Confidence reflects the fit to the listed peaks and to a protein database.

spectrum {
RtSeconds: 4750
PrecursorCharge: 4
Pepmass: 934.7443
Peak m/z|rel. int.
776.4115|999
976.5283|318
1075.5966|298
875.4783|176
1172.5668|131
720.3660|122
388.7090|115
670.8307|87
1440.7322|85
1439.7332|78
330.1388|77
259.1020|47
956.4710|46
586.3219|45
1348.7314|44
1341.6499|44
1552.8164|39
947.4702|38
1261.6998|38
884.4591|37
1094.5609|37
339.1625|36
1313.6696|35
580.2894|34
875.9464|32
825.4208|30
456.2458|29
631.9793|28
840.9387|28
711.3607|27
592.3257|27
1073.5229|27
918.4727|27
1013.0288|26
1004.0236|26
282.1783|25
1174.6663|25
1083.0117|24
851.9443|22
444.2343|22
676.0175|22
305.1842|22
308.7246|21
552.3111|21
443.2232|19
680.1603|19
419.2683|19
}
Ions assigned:
ion	m/z
y3 +GTK	305.18
y6 +SSL	592.33
y8 +PS	776.41
y8++	388.71
y9 +V	875.48
y10 +T	976.53
y11 +V	1075.60
y12 +V	1174.67
y13 +S	1261.70
y14 +S	1348.73
b3 +NSG	259.10
b4 +A	330.14
b5 +L	443.22
b12	1172.57
b14++ +PA	670.83
b15 +V	1439.73
b15++	720.37
b16 +L	1552.82
b17++ +Q	840.94
b18++ +S	884.46
b20++ +SG	956.47
b21++ +L	1013.03
b22++ +Y	1094.56
b15-H2O++	711.36
b18-NH3++	875.95
b20-H2O++	947.47
b21-H2O++	1004.02
b15 iso1	1440.73
Rank 1: NSGALTSGVHTFPAVLQSSGLYSLSSVVTVPSSSLGTK
P(correct): 99%
Could also be: none
PTMs: none
Calculated monoisotopic mass: 3734.9367 Da
Precursor error: +3.1 ppm
From protein: Immunoglobulin heavy constant gamma 4 (IGHG4, P01861)
Protein positions: 42-79
Order not shown by the fragments: N1-G3, T6-F12, P13-A14, S19-G20, S23-L24, P31-S32, S33-L35, G36-K38

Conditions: The sample was taken from Homo sapiens. Experimental condition: material: serum antibodies; clinical group: pemphigus; extract: desmoglein affinity-purified (bound) fraction; method: LC-MS/MS, Q Exactive Plus. Tandem mass spectra were obtained by HCD.